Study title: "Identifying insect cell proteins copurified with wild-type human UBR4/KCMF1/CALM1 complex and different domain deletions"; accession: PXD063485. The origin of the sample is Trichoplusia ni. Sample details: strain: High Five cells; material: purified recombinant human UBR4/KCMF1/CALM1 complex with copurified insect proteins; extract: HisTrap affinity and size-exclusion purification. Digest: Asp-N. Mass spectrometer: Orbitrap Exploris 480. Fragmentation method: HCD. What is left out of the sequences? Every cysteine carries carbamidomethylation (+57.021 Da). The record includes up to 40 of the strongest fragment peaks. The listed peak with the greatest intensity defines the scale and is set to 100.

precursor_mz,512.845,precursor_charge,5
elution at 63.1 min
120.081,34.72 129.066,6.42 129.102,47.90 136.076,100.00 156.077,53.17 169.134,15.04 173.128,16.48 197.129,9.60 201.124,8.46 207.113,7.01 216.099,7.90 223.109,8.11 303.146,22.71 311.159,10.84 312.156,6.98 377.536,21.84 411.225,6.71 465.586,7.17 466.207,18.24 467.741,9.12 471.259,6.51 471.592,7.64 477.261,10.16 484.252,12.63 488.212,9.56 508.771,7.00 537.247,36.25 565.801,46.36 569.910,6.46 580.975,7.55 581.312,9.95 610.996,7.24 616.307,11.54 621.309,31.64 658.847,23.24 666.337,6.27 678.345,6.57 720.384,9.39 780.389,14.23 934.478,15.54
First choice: DKKYQNKYASQFGAGSSYAYFH, probability 60%
Fragment matches:
120.081 → immonium F
136.076 → immonium Y
156.077 → y1
216.099 → internal AGS
303.146 → y2
466.207 → y3
537.247 → y4